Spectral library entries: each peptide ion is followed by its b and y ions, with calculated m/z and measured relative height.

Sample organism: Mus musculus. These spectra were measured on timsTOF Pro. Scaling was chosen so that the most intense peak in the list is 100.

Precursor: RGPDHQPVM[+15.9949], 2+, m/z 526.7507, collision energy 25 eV
(362.174, 47) <y3> / (426.210, 45) <b4> / (490.233, 100) <y4> / (563.268, 51) <b5> /
(627.292, 35) <y5> / (691.327, 90) <b6> / (887.448, 37) <b8> / (896.393, 55) <y8>

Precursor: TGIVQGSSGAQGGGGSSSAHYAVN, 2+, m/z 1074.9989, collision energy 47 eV
(371.229, 71) <b4> / (466.230, 52) <y4> / (499.287, 83) <b5> / (556.309, 55) <b6> /
(643.341, 62) <b7> / (730.373, 68) <b8> / (761.358, 88) <y7> / (787.394, 54) <b9> /
(858.432, 100) <b10> / (986.490, 54) <b11> / (992.443, 68) <y10> / (1043.512, 64) <b12> /
(1049.465, 52) <y11>

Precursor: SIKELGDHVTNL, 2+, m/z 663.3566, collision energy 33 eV
(329.218, 33) <b3> / (347.193, 73) <y3> / (446.261, 47) <y4> / (458.261, 63) <b4> /
(571.345, 31) <b5> / (583.320, 58) <y5> / (628.366, 36) <b6> / (743.393, 59) <b7> /
(755.368, 73) <y7> / (868.452, 52) <y8> / (880.452, 65) <b8> / (979.521, 100) <b9> /
(997.495, 18) <y9> / (1080.568, 42) <b10>

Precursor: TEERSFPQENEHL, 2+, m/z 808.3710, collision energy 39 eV
(398.203, 94) <y3> / (512.246, 100) <y4> / (516.241, 53) <b4> / (603.273, 65) <b5> /
(641.289, 11) <y5> / (750.342, 53) <b6> / (866.400, 46) <y7> / (1013.469, 47) <y8> /
(1100.501, 51) <y9> / (1104.496, 52) <b9>

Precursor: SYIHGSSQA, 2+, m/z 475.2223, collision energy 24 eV
(449.199, 52) <y5> / (501.246, 49) <b4> / (558.267, 71) <b5> / (586.258, 53) <y6> /
(645.299, 53) <b6> / (699.342, 100) <y7> / (732.331, 73) <b7> / (860.390, 14) <b8> /
(862.405, 27) <y8>

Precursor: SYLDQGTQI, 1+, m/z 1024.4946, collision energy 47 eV
(546.288, 42) <y5> / (607.272, 100) <b5> / (661.315, 83) <y6> / (664.294, 34) <b6> /
(765.341, 77) <b7> / (774.399, 35) <y7> / (893.400, 19) <b8>

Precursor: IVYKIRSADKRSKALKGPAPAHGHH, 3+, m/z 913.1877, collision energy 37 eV
(350.157, 76) <y3> / (487.216, 78) <y4> / (655.306, 100) <y6> / (846.482, 76) <y16^2+> /
(865.525, 90) <b15^2+> / (880.417, 31) <y9> / (929.573, 94) <b16^2+> / (1046.599, 62) <b9>